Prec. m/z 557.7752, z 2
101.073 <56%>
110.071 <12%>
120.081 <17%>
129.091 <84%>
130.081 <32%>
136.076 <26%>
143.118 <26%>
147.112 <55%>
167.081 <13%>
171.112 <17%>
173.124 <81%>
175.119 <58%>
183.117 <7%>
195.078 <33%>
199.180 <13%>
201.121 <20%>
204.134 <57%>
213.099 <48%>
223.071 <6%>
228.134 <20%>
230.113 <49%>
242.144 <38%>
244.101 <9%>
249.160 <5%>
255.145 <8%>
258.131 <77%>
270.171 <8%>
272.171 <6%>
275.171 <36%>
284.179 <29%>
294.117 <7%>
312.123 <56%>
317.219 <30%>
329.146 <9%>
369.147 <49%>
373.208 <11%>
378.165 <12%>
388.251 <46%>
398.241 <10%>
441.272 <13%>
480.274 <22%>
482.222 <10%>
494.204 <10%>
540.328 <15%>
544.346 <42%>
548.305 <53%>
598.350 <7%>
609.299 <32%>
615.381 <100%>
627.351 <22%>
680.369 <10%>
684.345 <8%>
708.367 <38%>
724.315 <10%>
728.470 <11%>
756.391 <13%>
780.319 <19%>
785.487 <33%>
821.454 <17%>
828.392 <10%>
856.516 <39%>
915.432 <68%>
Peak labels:
m/z 101.073: a1
m/z 120.081: imm. F
m/z 136.076: imm. Y
m/z 147.112: y1
m/z 204.134: y2
m/z 230.113: a2
m/z 317.219: y3
m/z 378.165: internal-TEF
m/z 627.351: y5
m/z 756.391: y6
m/z 780.319: b6-H2O
Leading candidate: QETEFYLGK
Chance of being right: 0.99
Formula: C51H75N11O17
Error: +1.4 ppm
Cleavages seen: 5 of 8
Protein match: Large ribosomal subunit protein eL33 (RPL35A, A0A8V0YS29)
Position in protein: 52-60
Species: Gallus gallus
Order taken from the database: Q1-T3, F5-Y6

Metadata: Derived from Gallus gallus. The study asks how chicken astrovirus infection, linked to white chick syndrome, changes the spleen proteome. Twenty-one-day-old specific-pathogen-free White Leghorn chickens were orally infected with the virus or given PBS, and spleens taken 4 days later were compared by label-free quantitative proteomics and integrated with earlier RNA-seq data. Spleen homogenized in SDS buffer, FASP digestion with trypsin/LysC after TCEP reduction and MMTS alkylation; nanoAcquity UPLC RP-18 160 min gradient, Q Exactive, data-dependent top-12 MS/MS, label-free quantification. Experimental condition: strain: specific-pathogen-free White Leghorn; material: spleen; time: 4 days post-infection. Proteins were cut into peptides with trypsin. Acquisition was done on Q Exactive.